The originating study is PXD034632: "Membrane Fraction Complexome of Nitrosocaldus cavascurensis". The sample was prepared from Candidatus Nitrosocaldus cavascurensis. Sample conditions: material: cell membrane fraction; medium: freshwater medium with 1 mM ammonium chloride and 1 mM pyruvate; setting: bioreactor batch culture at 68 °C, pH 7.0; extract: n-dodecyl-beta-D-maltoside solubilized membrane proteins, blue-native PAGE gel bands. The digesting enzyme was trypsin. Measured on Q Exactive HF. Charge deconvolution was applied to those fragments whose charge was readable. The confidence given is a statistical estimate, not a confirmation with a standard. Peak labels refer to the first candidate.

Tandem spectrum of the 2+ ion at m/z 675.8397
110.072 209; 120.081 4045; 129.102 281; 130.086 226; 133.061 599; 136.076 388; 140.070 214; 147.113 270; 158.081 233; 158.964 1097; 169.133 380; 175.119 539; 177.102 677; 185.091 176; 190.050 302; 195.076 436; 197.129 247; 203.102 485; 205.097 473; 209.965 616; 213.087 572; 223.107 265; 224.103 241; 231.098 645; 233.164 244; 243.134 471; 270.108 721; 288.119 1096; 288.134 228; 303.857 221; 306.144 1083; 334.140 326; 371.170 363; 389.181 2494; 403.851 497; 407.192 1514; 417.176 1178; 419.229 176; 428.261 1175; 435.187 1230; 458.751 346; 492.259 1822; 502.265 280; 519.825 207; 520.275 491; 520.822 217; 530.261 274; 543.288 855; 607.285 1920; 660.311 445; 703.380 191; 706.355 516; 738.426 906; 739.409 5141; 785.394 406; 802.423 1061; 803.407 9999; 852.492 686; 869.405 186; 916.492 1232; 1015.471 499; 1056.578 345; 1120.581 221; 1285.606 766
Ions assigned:
  175.119 y_1+
  492.259 y_4+
  607.285 y_5+
  706.355 y_6+
  803.407 y_7+
  916.492 y_8+
  458.751 y_8++
  1120.581 y_10+
  231.098 b_2+
  288.119 b_3+
  435.187 b_4+
  428.261 y_4-CH4SO+
  543.288 y_5-CH4SO+
  739.409 y_7-CH4SO+
  852.492 y_8-CH4SO+
  1056.578 y_10-CH4SO+
  213.087 b_2-H2O+
  270.108 b_3-H2O+
  417.176 b_4-H2O+
  530.261 b_5-H2O+
  203.102 a_2+
  407.192 a_4+
  169.133 PV-CO internal
  177.102 GF-CO internal
  197.129 PV internal
  205.097 GF internal
  288.134 TGF-H2O internal
  306.144 TGF internal
  419.229 TGFL internal
  120.081 imm F
Interpretation: ETGFLPVN[+0.9840]AM[+15.9949]VR (secure, 99%)
PTMs: deamidation on N8 and oxidation on M10; From protein: Uncharacterized protein (NCAV_1419, A0A2K5ASH0); Protein positions: 36-47